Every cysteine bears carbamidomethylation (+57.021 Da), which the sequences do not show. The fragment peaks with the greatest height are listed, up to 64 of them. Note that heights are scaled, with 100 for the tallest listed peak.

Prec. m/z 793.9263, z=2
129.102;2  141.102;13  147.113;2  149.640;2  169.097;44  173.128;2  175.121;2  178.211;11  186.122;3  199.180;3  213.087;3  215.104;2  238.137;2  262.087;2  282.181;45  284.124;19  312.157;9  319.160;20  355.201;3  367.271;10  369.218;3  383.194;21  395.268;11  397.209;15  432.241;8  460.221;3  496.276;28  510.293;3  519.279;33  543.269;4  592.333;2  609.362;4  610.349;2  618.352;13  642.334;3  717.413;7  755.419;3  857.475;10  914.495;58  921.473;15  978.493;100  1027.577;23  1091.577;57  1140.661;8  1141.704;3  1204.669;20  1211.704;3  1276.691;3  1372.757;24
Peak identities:
  147.113 y1+
  319.160 y3+
  432.241 y4+
  519.279 y5+
  618.352 y6+
  717.413 y7+
  921.473 y9+
  978.493 y10+
  1091.577 y11+
  1204.669 y12+
  1372.757 y14+
  215.104 b2+
  312.157 b3+
  383.194 b4+
  496.276 b5+
  609.362 b6+
  129.102 y1-H2O+
  857.475 y9-CH4SO+
  914.495 y10-CH4SO+
  1027.577 y11-CH4SO+
  1140.661 y12-CH4SO+
  1211.704 y13-CH4SO+
  355.201 a4+
  141.102 internal PA-CO
  169.097 internal PA
  213.087 internal DP
  262.087 internal GGM[Oxidation]
  282.181 internal PAL
  284.124 internal DPA
  395.268 internal PALI
  397.209 internal DPAL
Proposed peptides:
- VDPALIGGM[Oxidation]VVSIGDK (prob. 99%)
Mods: oxidation on M9 | Chemical formula: C69H119N17O23S | Precursor mass error: -0.3 ppm | Matched intensity: 91% | Bonds covered: 12 of 15 | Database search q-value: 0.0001 | Source protein: Oligomycin sensitivity conferral protein (LOC113498303, A0A7E5W0L8) | Protein's organism: Trichoplusia ni | Residues the ladder does not order: V1-D2, G8-M9, G14-D15

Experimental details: The study's record names Spodoptera frugiperda and Trichoplusia ni. Sample details: strain: High Five; material: cells; extract: tryptic peptides, high pH reversed-phase prefractionated; method: MaxQuant Andromeda peak list, HCD FTMS. For digestion, trypsin was used. Multiply charged fragments may be listed at their singly charged m/z, since the data were charge-deconvoluted.